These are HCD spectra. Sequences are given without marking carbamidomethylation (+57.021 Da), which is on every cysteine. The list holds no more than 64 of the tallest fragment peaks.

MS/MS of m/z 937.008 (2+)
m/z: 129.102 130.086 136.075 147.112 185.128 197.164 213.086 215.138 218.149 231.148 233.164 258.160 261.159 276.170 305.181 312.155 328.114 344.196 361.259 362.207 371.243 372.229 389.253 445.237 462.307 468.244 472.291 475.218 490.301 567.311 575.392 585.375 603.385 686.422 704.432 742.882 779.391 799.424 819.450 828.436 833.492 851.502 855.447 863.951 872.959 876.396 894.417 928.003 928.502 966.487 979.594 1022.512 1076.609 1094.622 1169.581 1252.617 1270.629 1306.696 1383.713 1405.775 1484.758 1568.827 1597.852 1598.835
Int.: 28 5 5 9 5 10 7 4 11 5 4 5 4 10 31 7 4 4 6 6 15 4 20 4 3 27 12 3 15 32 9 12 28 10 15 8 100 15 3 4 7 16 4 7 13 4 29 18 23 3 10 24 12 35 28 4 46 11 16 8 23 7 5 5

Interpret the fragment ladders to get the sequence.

Neutral precursor mass: 1872.001 Da, from m/z 937.008 at charge 2+.

With water plus a proton (19.018) as the starting point, the y ladder from the C-terminus reads:
y1 147.112: +128.094 = K
y2 218.149: +71.037 = A
y3 305.181: +87.032 = S
y4 468.244: +163.063 = Y
y5 567.311: +99.067 = V
y7 779.391: +212.080 = a gap that may be D + P (this step gives no order)
y8 894.417: +115.026 = D
y9 1022.512: +128.095 = K
y10 1169.581: +147.069 = F
y11 1270.629: +101.048 = T
y12 1383.713: +113.084 = L/I
y13 1484.758: +101.045 = T
y14 1597.852: +113.094 = L/I
MH+ - last y ion: 275.16 = a gap that may be F + K (this step gives no order)

b series, read from the N-terminus, beginning at a proton (1.007):
b2 276.170: +275.163 = a gap that may be F + K (this step gives no order)
b3 389.253: +113.083 = L/I
b4 490.301: +101.048 = T
b5 603.385: +113.084 = L/I
b6 704.432: +101.047 = T
b7 851.502: +147.070 = F
b8 979.594: +128.092 = K
b9 1094.622: +115.028 = D
b11 1306.696: +212.074 = a gap that may be D + P (this step gives no order)
b12 1405.775: +99.079 = V
b13 1568.827: +163.052 = Y
From the last b ion to the whole peptide (MH+ - H2O): 286.17 = a stretch that the mass alone does not identify

Together the steps give [gap 275.163]LTLTFKD[gap 212.074]VYSAK, with each open stretch written as its mass. L = Leu or Ile.

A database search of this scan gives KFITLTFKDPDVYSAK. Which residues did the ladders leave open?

275.163: KF, 275.163 by calculation
212.074: PD, 212.080 by calculation
The peptide's calculated mass is 1872.003 Da.

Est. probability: 0.99
Ions assigned: y(1) 147.11 | y(2) 218.15 | y(3) 305.18 | y(4) 468.24 | y(5) 567.31 | y(7) 779.39 | y(8) 894.42 | y(9) 1022.51 | y(10) 1169.58 | y(11) 1270.63 | y(12) 1383.71 | y(13) 1484.76 | y(13) 2+ 742.88 | y(14) 1597.85 | y(14) 2+ 799.42 | y(15) 2+ 872.96 | b(2) 276.17 | b(3) 389.25 | b(4) 490.30 | b(5) 603.39 | b(6) 704.43 | b(7) 851.50 | b(8) 979.59 | b(9) 1094.62 | b(11) 1306.70 | b(12) 1405.78 | b(13) 1568.83 | b(14) 2+ 828.44 | b(15) 2+ 863.95 | y(1)-H2O 129.10 | y(1)-NH3 130.09 | y(11)-H2O 1252.62 | b(2)-H2O 258.16 | b(3)-H2O 371.24 | b(3)-NH3 372.23 | b(4)-H2O 472.29 | b(5)-H2O 585.38 | b(6)-H2O 686.42 | b(7)-H2O 833.49 | b(9)-H2O 1076.61 | b(15)-NH3 2+ 855.45 | a(3) 361.26 | a(4) 462.31 | a(5) 575.39 | parent-H2O 2+ 928.00 | parent-NH3 2+ 928.50 | internal-DP 213.09 | internal-IT 215.14 | internal-FI-CO 233.16 | internal-FI 261.16 | internal-PDV 312.16 | internal-DPD 328.11 | internal-FIT-H2O 344.20 | internal-FIT 362.21 | internal-PDVY 475.22 | imm(Y) 136.08